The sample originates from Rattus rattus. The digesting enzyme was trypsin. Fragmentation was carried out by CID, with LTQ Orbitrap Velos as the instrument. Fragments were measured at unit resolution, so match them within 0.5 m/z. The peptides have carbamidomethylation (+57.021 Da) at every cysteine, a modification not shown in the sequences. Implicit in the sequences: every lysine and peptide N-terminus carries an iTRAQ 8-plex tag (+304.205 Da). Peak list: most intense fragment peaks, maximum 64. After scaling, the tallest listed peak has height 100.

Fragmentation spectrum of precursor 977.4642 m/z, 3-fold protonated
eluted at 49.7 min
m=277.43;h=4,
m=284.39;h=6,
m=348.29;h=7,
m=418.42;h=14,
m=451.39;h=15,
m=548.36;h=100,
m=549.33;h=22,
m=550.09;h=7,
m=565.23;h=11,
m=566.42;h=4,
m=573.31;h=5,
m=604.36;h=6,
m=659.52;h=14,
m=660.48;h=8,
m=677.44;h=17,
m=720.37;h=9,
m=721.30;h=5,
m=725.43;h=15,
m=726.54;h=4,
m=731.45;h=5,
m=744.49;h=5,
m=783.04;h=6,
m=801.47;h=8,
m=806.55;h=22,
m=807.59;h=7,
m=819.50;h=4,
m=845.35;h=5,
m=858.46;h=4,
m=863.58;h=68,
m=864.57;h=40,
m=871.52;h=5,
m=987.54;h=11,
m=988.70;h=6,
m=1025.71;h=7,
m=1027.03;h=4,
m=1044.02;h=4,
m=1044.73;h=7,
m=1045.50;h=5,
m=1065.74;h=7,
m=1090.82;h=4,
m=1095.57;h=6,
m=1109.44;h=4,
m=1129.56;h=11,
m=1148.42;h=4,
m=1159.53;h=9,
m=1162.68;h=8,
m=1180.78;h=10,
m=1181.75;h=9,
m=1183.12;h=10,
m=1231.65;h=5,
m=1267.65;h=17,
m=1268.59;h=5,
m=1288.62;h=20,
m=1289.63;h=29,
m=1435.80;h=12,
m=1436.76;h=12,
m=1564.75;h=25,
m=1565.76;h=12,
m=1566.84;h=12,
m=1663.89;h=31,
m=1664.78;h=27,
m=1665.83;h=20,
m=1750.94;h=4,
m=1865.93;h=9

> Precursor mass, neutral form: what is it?
2929.371 Da = 3 × (m/z − 1.00728).

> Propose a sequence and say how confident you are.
{"LFCDFGDEFEVSDTTGEEPK": "high, 99%"}

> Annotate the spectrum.
mz,ion
451.39,y1
548.36,y2
677.44,y3
806.55,y4
863.58,y5
1065.74,y7
1180.78,y8
1267.65,y9
418.42,b1
725.43,b3
987.54,b5
1044.73,b6
1159.53,b7
1288.62,b8
1435.80,b9
1564.75,b10
783.04,b10^2
1663.89,b11
1750.94,b12
1865.93,b13
659.52,y3-H2O
1162.68,y8-H2O
1025.71,b15-H2O^2
1183.12,b18-H2O^2
1231.65,b19-H2O^2
549.33,y2+i
726.54,b3+i
807.59,y4+i
864.57,y5+i
988.70,b5+i
1181.75,y8+i
1268.59,y9+i
1436.76,b9+i
1565.76,b10+i
1664.78,b11+i

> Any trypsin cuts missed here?
None were missed.

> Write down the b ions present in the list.
b1, b3, b5, b6, b7, b8, b9, b10, b11, b12 and b13.